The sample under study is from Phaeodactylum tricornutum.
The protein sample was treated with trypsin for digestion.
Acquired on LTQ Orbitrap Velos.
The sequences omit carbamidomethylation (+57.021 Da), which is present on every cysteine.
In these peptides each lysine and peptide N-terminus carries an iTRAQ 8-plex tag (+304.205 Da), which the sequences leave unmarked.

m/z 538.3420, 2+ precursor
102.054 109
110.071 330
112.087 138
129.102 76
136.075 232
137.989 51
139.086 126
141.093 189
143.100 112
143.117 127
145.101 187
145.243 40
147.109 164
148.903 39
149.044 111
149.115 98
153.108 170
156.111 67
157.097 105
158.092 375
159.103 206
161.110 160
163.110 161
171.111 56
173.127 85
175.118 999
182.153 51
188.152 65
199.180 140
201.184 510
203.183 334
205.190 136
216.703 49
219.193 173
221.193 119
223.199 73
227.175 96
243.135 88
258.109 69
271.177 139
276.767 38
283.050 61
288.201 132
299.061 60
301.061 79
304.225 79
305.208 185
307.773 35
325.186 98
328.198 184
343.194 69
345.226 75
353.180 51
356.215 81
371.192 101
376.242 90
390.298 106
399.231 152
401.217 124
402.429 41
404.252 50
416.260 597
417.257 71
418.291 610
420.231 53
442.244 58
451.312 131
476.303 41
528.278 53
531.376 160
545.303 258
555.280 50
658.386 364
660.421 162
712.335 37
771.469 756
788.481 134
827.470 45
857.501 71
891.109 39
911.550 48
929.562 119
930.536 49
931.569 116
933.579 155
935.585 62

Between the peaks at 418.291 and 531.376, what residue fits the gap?
The difference is 113.085, which corresponds to leucine or isoleucine (L/I), residue mass 113.084.

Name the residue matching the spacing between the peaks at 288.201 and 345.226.
The gap amounts to 57.025; the matching residue is glycine (G) at residue mass 57.021.

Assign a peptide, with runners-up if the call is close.
  LIEAGLR	0.99

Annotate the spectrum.
175.12: y1; 288.20: y2; 345.23: y3; 416.26: y4; 545.30: y5; 658.39: y6; 418.29: b1; 531.38: b2; 660.42: b3; 788.48: b5; 158.09: y1-17; 271.18: y2-17; 328.20: y3-17; 399.23: y4-17; 528.28: y5-17; 390.30: a1; 258.11: int(EAG); 371.19: int(IEAG); 102.05: immonium E; 112.09: immonium R-17

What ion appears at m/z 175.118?
The ion y1 gives the peak at m/z 175.118; it corresponds to the last residue (R), charge 1+.

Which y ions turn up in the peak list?
y1, y2, y3, y4, y5 and y6.